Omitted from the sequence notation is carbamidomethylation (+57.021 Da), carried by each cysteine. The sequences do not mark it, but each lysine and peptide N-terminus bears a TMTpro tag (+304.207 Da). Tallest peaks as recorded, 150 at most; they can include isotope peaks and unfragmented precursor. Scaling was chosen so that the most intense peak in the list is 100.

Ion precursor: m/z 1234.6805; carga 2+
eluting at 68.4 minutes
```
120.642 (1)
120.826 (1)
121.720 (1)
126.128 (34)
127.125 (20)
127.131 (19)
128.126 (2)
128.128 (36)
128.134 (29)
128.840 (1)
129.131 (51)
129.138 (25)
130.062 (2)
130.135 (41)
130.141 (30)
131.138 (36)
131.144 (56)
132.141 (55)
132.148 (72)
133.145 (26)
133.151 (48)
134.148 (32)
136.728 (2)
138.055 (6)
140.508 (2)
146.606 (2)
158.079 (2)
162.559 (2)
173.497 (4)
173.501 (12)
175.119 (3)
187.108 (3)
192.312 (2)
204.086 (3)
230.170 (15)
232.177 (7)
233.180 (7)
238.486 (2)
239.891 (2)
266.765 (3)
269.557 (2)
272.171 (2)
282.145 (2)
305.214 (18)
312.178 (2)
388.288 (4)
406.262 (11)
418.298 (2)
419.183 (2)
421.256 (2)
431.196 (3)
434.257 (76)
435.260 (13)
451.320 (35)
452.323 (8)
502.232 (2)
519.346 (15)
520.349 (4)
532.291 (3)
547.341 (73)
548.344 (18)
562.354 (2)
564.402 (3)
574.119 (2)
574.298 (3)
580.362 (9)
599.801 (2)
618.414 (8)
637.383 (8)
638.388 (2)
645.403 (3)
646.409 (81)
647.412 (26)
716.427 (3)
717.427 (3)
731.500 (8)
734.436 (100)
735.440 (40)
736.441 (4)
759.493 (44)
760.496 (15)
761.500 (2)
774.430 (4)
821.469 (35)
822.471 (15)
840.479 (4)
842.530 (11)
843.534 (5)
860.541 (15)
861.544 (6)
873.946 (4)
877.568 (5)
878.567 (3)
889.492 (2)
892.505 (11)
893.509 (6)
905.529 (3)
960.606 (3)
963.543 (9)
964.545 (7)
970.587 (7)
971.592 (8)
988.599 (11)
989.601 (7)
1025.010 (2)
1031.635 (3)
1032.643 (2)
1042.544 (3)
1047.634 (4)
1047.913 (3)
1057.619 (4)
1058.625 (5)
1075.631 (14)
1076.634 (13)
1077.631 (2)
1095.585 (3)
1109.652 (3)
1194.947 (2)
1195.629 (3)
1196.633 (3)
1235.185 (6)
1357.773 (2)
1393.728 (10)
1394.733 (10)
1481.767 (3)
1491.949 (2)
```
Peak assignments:
y1+	451.320
y2+	580.362
y3+	637.383
y4+	734.436
y5+	821.469
y6+	892.505
y7+	963.543
y9+	1195.629
y11+	1393.728
b1+	434.257
b2+	547.341
b3+	646.409
b4+	759.493
b5+	860.541
b6+	988.599
b7+	1075.631
y2-H2O+	562.354
y4-H2O+	716.427
b5-H2O+	842.530
b6-H2O+	970.587
b7-H2O+	1057.619
a1+	406.262
a2+	519.346
a3+	618.414
a4+	731.500
a6+	960.606
a7+	1047.634
internal-PTTM	431.196
internal-PTTMA	502.232
intact tag	305.214
tag reporter	126.128
tag reporter	127.125
tag reporter	127.131
tag reporter	128.126
tag reporter	128.128
tag reporter	128.134
tag reporter	129.131
tag reporter	129.138
tag reporter	130.135
tag reporter	130.141
tag reporter	131.138
tag reporter	131.144
tag reporter	132.141
tag reporter	132.148
tag reporter	133.145
tag reporter	133.151
tag reporter	134.148
b1+ M+1	435.260
y1+ M+1	452.323
a2+ M+1	520.349
b2+ M+1	548.344
y3+ M+1	638.388
b3+ M+1	647.412
y4+ M+1	735.440
y4+ M+2	736.441
b4+ M+1	760.496
b4+ M+2	761.500
y5+ M+1	822.471
b5-H2O+ M+1	843.534
b5+ M+1	861.544
y6+ M+1	893.509
y7+ M+1	964.545
b6-H2O+ M+1	971.592
b6+ M+1	989.601
b7+ M+1	1076.634
b7+ M+2	1077.631
y9+ M+1	1196.633
y11+ M+1	1394.733
Potential peptides:
1) EIVLTQSPTTMAASPGEK 99%
Elemental formula: C95[13C]14H184N22[15N]4O35S
Theoretical neutral mass: 2467.3489 Da
Precursor error: -1.0 ppm
Measured neutral mass: 2467.346 Da
Residues whose order the peaks leave open: P8-T9, T10-M11

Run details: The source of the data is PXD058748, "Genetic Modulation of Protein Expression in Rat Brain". Derived from Rattus norvegicus. The proteins had been digested by trypsin. Data were collected with HCD fragmentation on Orbitrap Fusion.